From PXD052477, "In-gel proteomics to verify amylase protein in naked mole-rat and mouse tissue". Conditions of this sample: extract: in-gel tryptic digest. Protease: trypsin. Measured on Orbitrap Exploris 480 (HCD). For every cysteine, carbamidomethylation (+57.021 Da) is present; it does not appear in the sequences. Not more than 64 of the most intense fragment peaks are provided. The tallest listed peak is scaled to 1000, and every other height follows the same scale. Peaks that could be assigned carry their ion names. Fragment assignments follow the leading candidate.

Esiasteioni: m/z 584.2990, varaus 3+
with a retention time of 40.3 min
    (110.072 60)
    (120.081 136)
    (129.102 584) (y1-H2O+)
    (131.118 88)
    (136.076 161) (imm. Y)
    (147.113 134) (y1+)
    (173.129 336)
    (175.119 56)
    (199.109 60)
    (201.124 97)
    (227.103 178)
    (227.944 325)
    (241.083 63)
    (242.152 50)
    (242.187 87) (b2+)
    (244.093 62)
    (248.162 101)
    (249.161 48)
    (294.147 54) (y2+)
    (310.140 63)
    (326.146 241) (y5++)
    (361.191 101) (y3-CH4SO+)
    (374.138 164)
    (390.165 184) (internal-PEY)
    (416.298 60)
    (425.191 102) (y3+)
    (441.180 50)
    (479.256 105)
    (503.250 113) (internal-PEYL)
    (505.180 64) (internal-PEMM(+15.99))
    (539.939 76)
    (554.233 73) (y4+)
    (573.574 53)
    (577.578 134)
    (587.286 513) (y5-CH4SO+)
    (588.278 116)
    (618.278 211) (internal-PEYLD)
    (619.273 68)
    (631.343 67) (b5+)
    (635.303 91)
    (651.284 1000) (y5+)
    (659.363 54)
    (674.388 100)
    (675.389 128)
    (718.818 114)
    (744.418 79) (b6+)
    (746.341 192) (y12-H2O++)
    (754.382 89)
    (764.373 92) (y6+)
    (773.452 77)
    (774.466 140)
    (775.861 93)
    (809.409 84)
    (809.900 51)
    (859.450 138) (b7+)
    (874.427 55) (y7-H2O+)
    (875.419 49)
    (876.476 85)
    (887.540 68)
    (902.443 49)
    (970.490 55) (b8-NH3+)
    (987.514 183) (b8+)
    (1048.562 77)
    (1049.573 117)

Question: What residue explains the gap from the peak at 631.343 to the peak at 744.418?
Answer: The two peaks differ by 113.075; this matches leucine or isoleucine (L/I), residue mass 113.084.

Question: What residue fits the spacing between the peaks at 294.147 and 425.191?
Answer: For a gap of 131.044, the match is methionine (M), with residue mass 131.040.

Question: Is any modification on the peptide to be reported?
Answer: Yes, this peptide has oxidation on M13.

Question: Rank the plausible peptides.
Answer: LKPEYLDQLPEMM(+15.99)K (prob. 90%) / LKPEYLDQLPEM(+15.99)MK (prob. 10%)

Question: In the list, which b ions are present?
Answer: b2, b5, b6, b7 and b8.

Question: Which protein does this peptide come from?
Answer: Glutathione S-transferase (GW7_20138, G5BQX4, Heterocephalus glaber), residues 141 to 154; the same sequence is also encoded elsewhere (other genes: 1).